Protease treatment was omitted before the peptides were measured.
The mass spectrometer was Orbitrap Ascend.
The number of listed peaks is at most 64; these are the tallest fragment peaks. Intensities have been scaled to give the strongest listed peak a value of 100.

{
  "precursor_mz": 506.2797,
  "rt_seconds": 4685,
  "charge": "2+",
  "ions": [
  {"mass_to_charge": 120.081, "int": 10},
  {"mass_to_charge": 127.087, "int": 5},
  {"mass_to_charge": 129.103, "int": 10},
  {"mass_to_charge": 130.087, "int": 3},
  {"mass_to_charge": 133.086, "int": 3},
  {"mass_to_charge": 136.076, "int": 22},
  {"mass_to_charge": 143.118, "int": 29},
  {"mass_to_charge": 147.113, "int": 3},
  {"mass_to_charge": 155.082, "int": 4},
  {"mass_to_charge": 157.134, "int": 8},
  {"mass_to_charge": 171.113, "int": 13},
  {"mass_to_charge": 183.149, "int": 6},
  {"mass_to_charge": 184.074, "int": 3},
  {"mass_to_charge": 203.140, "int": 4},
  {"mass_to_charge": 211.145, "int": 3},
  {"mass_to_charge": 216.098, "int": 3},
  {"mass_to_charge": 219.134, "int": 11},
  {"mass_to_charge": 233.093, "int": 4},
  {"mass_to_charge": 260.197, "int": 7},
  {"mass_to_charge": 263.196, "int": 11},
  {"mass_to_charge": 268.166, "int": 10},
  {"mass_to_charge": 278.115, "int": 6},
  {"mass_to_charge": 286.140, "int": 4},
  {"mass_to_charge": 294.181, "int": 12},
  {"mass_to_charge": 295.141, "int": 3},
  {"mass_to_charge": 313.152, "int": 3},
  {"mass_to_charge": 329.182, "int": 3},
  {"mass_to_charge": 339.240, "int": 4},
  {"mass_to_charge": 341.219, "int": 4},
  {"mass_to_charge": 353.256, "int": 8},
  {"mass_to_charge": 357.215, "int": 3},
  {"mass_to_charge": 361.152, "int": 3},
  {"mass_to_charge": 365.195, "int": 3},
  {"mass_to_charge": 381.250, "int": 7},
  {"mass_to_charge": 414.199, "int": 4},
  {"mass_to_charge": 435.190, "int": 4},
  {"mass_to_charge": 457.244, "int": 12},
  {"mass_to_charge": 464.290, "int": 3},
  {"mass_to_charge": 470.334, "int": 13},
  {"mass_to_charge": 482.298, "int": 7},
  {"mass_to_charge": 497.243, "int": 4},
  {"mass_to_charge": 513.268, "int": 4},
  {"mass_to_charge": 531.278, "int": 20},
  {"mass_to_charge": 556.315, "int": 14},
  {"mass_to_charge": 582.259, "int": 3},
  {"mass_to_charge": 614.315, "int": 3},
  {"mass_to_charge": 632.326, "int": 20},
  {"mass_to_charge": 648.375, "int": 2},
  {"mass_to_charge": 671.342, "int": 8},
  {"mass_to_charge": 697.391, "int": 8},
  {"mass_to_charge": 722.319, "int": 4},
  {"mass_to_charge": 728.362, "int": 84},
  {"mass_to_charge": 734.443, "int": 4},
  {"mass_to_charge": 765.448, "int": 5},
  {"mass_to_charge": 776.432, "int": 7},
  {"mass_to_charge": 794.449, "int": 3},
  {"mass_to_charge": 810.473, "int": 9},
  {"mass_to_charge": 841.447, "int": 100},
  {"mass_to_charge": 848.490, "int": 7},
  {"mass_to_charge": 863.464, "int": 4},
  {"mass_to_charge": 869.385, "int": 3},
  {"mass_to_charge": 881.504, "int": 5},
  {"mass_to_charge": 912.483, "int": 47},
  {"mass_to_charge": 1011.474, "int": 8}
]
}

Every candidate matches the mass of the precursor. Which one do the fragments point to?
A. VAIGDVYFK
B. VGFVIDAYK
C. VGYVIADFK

The peptide is VAIGDVYFK (A).

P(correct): 0.99
Marked peaks: 841.447 y7, 728.362 y6, 912.483 y8, 143.118 a2, 136.076 immonium Y, 556.315 y4, 171.113 b2, 294.181 y2, 457.244 y3, 120.081 immonium F, 129.103 y1-H2O, 671.342 y5, 341.219 b4, 435.190 GDVY internal, 286.140 IGD internal, 130.087 y1-NH3, 147.113 y1
Probable co-eluting peptide: GPLLTPSQSL/2 at m/z 506.79, with 155.082 b2, 219.134 y2, 268.166 b3, 381.250 b4, 482.298 b5, 531.278 y5, 632.326 y6